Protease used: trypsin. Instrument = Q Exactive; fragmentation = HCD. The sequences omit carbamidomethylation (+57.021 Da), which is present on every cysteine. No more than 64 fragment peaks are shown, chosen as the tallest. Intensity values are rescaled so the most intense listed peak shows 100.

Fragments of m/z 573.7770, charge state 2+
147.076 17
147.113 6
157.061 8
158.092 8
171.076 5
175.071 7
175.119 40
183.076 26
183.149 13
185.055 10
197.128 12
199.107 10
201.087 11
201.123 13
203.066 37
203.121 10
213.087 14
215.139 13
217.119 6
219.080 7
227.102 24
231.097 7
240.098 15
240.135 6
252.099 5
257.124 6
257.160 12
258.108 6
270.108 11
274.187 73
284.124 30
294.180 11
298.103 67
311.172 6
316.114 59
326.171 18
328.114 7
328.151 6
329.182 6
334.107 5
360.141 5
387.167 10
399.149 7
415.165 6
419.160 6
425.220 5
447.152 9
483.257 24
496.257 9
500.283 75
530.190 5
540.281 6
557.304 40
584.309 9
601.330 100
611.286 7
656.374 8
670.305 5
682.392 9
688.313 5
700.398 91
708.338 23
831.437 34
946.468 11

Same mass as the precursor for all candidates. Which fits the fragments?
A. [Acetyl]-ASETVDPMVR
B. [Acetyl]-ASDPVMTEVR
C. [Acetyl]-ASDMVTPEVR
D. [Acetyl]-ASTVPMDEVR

It's C: [Acetyl]-ASDMVTPEVR.

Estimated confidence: 0.99
Peak assignments: 601.330 (y5), 700.398 (y6), 500.283 (y4), 274.187 (y2), 298.103 (b3-H2O), 316.114 (b3), 175.119 (y1), 203.066 (internal SD), 831.437 (y7), 183.076 (b2-H2O), 483.257 (y4-NH3), 227.102 (internal PE), 326.171 (internal PEV), 201.123 (internal VT), 257.160 (y2-NH3), 946.468 (y8), 201.087 (b2), 185.055 (internal SD-H2O), 199.107 (internal TP), 682.392 (y6-H2O), 584.309 (y5-NH3), 447.152 (b4), 158.092 (y1-NH3), 175.071 (internal SD-CO), 419.160 (a4), 328.151 (internal TPE), 334.107 (internal SDM)
Likely interfering peptide: EKTEEAPIDPDAMFK (3+), giving 147.113 (y1), 294.180 (y2), 425.220 (y3), 496.257 (y4), 611.286 (y5), 688.313 (b6), 708.338 (y6)